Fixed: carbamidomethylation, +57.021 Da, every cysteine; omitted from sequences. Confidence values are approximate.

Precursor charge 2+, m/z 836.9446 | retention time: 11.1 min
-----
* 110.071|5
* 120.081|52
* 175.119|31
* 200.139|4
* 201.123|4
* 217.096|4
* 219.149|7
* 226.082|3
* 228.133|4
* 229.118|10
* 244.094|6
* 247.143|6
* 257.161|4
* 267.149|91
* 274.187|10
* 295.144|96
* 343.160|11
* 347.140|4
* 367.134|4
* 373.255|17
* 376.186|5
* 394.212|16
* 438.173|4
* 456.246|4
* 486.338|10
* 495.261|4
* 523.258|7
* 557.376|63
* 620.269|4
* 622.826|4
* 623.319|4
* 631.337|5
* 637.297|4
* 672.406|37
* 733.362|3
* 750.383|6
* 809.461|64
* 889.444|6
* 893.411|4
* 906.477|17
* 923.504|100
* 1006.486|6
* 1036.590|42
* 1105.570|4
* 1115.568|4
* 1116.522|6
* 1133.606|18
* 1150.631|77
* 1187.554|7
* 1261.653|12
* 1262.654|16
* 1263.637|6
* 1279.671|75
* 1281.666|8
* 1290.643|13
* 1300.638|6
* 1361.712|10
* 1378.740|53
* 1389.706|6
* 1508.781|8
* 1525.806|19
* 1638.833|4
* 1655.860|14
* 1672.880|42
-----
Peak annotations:
175.119 y1
274.187 y2
373.255 y3
486.338 y4
557.376 y5
672.406 y6
809.461 y7
923.504 y8
1036.590 y9
1150.631 y10
1279.671 y11
1378.740 y12
1525.806 y13
295.144 b2
394.212 b3
523.258 b4
637.297 b5
750.383 b6
1187.554 b10
1300.638 b11
257.161 y2-17
906.477 y8-17
1133.606 y10-17
1261.653 y11-18
1262.654 y11-17
631.337 y11-18^2
1361.712 y12-17
1508.781 y13-17
620.269 b5-17
733.362 b6-17
267.149 a2
495.261 a4
1672.880 prec
200.139 internal NL-28
201.123 internal VE-28
219.149 internal FV-28
226.082 internal EN-18
228.133 internal NL
229.118 internal VE
244.094 internal EN
247.143 internal FV
343.160 internal VEN
367.134 internal NHD
376.186 internal FVE
438.173 internal NHDA
456.246 internal VENL
110.071 H immonium
120.081 F immonium
Match: FFVENLNHDAIVVR (99%)
Mods: none; Chemical formula: C77H117N21O21; Calculated mass: 1671.8733 Da; Precursor error: +0.8 ppm; Explained intensity: 92%; Cleavages seen: 13 of 13; Order not shown by the fragments: none

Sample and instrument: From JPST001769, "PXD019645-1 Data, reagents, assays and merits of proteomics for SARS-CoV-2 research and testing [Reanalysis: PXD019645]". Protease used: trypsin. Data were collected on Orbitrap Fusion Lumos.